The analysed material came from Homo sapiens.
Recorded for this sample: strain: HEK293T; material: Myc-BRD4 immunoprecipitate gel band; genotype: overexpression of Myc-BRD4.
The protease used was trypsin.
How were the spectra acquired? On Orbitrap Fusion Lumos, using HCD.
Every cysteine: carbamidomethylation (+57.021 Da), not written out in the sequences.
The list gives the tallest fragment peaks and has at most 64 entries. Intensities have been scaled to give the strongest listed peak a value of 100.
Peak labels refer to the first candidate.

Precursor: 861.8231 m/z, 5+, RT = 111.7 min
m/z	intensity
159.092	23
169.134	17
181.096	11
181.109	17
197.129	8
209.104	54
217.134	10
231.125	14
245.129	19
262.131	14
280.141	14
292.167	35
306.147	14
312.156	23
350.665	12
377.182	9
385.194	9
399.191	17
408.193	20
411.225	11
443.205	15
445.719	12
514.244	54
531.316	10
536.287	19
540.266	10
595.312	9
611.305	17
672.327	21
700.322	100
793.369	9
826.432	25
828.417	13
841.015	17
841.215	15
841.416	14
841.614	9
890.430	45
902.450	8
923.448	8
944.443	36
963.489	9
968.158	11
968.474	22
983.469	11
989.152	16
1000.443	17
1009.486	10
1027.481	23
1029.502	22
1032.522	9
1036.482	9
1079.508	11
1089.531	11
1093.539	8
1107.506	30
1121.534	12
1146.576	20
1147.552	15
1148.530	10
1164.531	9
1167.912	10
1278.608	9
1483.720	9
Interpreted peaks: none made
Leading candidate: not identified